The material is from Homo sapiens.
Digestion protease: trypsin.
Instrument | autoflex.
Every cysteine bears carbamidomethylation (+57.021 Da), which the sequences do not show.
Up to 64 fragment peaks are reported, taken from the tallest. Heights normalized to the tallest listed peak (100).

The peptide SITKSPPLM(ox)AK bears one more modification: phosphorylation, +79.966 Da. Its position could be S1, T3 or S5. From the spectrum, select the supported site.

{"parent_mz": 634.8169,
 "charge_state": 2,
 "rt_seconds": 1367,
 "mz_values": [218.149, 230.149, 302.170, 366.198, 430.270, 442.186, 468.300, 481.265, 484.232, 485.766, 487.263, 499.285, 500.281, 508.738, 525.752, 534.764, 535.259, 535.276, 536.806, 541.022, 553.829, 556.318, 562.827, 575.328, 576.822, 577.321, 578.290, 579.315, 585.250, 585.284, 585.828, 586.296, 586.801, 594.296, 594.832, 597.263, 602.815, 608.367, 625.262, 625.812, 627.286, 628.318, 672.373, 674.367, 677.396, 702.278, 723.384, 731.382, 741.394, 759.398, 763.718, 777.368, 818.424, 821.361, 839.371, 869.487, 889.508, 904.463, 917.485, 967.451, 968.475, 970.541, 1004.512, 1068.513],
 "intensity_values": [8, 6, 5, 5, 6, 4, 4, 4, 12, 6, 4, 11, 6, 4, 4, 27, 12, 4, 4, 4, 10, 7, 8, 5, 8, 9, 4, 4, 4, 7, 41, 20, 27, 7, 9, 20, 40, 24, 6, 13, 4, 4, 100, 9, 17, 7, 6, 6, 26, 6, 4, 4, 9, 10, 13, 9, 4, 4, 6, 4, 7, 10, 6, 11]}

b4 at 430.270, y8^2 at 484.232 and y7 at 839.371 will fit S5 but will not fit T3. y8^2 at 484.232, y9^2 at 534.764 and y7 at 839.371 can be matched with the modification on S5, but not with it on S1. S5 is the site: SITKS(ph)PPLM(ox)AK.

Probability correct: 99%
Explained peaks:
218.149: y2
230.149: int TK
302.170: b3
430.270: b4
484.232: y8^2
485.766: y9-98^2
499.285: b5-98
525.752: y9-18^2
534.764: y9^2
575.328: y5
585.828: precursor-98^2
597.263: b5
602.815: precursor-64^2
625.812: precursor-18^2
672.373: y6
741.394: y7-98
821.361: y7-18
839.371: y7
869.487: y8-98
904.463: b8
967.451: y8
970.541: y9-98
1004.512: y9-64
1068.513: y9